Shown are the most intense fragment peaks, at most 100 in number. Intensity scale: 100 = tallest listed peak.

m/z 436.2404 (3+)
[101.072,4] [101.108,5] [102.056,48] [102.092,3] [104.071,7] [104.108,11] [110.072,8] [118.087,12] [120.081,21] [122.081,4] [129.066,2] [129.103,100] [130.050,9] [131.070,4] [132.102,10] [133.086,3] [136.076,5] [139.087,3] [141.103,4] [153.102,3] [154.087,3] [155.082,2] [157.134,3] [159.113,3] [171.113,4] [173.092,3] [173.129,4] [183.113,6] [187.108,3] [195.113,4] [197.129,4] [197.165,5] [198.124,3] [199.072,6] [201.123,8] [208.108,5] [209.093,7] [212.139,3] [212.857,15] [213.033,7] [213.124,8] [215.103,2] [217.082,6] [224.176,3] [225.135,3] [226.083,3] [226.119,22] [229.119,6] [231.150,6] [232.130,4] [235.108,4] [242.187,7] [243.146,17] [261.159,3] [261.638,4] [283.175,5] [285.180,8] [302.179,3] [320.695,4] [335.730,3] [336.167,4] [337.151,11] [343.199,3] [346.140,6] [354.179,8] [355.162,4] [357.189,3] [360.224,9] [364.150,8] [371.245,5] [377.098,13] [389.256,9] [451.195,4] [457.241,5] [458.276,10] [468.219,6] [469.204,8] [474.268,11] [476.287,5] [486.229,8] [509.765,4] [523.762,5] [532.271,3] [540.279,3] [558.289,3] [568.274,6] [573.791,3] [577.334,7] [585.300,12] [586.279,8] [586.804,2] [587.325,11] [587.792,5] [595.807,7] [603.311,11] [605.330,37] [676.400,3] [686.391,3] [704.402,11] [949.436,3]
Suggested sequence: KLFSEVENKNV
How sure: secure, 99%
Formula: C58H95N15O19 | Calculated monoisotopic mass: 1305.6929 Da | Error: +5.0 ppm | Explained intensity: 37% | Bonds covered: 9 of 10 | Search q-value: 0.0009 | Species: Homo sapiens | Observed mass: 1305.699 Da
Assigned peaks: 101.108: a1 | 102.056: Imm-E | 118.087: y1 | 120.081: Imm-F | 215.103: y2-NH3 | 224.176: b2-H2O | 232.130: y2 | 242.187: b2 | 343.199: y3-NH3 | 346.140: internal-FSE-H2O | 357.189: internal-NKN | 360.224: y3 | 364.150: internal-FSE | 371.245: b3-H2O | 389.256: b3 | 457.241: y4-NH3 | 458.276: b4-H2O | 474.268: y4 | 476.287: b4 | 486.229: internal-ENKN | 577.334: a5 | 585.300: y5-H2O | 586.279: y5-NH3 | 586.804: b10-NH3++ | 587.325: b5-H2O | 603.311: y5 | 605.330: b5 | 676.400: a6 | 686.391: b6-H2O | 704.402: b6

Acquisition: Material from Homo sapiens was analysed. Experimental condition: strain: HAP1; material: cultured cells; extract: HLA class I immunopeptides (W6/32 immunoprecipitation). These are peptides measured without any protease digest. Measured on Q Exactive HF (HCD).